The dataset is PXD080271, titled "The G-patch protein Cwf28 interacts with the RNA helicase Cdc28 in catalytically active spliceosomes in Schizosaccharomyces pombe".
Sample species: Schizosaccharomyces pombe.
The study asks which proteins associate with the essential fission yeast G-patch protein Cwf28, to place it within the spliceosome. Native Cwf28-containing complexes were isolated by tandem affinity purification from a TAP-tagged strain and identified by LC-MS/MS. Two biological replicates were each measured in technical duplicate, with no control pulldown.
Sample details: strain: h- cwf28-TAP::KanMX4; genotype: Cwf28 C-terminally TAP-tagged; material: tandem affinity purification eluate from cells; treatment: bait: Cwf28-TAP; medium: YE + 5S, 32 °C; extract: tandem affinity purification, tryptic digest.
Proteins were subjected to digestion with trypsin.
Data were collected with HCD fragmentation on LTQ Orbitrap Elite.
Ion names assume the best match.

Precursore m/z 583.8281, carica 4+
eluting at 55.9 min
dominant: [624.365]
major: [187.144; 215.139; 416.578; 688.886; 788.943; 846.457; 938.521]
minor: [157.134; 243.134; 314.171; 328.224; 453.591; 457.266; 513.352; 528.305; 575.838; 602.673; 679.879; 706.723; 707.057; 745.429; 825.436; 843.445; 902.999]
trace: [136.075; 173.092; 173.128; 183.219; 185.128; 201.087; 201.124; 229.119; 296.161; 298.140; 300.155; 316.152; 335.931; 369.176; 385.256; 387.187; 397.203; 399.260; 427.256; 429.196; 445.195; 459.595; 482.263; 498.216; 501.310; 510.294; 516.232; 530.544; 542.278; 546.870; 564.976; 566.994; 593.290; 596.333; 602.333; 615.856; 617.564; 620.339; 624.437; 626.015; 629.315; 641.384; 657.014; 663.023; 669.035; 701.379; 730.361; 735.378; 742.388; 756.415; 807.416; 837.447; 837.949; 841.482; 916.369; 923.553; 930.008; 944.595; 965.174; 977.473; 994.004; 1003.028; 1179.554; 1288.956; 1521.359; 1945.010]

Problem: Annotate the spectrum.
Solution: y3 +PLR (385.26), y4 +K (513.35), y10(2+) (575.84), y11(2+) +P (624.37), y11(3+) (416.58), y12(2+) +E (688.89), y12(3+) (459.60), y13(2+) +I (745.43), y14(2+) +S (788.94), y15(2+) +D (846.46), y16(2+) +I (903.00), y16(3+) (602.33), y17(2+) +A (938.52), y17(3+) (626.02), y18(3+) +E (669.04), y19(3+) +L (706.72), b2 +TL (215.14), b3 +L (328.22), b4 +E (457.27), b5 +A (528.31), b6 +I (641.38), b7 +D (756.42), b8 +S (843.45), y11-17(2+) (615.86), y12-18(2+) (679.88), y15-18(2+) (837.45), y15-17(2+) (837.95), y17-17(2+) (930.01), b5-18 (510.29), b8-18 (825.44), a2 (187.14), internal AI-28 (157.13), internal EA-28 (173.09), internal SI-28 (173.13), internal AI (185.13), internal EA (201.09), internal SI (201.12), internal ID (229.12), internal LE (243.13), internal LEA-18 (296.16), internal IDS-18 (298.14), internal AID (300.16), internal LEA (314.17), internal IDS (316.15), internal AIDS (387.19), internal LLEA (427.26), internal EAID (429.20), internal DSIE (445.20), y19(3+) 13C (707.06)

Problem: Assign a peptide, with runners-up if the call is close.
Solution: TLLEAIDSIEPPARPTDKPLR
Estimated confidence: very strong
Other possibilities: none in contention

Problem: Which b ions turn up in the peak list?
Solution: b2, b3, b4, b5, b6, b7 and b8.

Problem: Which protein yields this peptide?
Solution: Elongation factor 1-alpha-A (tef101, P0CT53), residues 225 to 245 (other genes whose proteins hold it: 1).